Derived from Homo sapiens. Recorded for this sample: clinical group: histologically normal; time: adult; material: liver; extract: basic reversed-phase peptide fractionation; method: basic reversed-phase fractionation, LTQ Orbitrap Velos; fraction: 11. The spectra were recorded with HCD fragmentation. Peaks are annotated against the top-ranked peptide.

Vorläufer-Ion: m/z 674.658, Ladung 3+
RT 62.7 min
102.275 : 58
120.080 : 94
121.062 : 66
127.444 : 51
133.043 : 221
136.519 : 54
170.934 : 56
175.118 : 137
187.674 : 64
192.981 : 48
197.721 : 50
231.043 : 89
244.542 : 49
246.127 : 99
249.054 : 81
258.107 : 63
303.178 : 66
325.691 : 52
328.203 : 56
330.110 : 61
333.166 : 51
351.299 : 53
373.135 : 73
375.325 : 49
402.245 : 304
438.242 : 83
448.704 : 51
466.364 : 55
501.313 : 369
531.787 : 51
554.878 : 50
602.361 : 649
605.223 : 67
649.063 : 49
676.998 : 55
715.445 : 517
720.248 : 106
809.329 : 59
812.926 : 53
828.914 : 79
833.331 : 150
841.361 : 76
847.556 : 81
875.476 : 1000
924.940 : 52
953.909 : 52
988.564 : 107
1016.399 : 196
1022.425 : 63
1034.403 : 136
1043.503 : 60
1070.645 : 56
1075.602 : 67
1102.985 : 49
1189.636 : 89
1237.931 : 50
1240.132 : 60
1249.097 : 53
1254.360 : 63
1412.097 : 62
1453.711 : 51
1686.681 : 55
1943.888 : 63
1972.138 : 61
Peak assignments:
ion	m/z
a1	133.043
y1	175.118
y2	303.178
y3	402.245
y7 2+	438.242
y4	501.313
y5	602.361
b5	605.223
y6	715.445
b6	720.248
b7	833.331
y7	875.476
y8	988.564
b9-H2O	1016.399
b9	1034.403
y9	1075.602
y10	1189.636
Peptide: C(cam)SVQ(deam)EDINSLC(cam)LTVVQR
Confidence in the match: very strong, 99%
Elemental formula: C82H140N24O31S2
Monoisotopic mass: 2020.9558 Da
Share of listed intensity explained: 60%
Protein's organism: Homo sapiens
Neutral mass: 2020.952 Da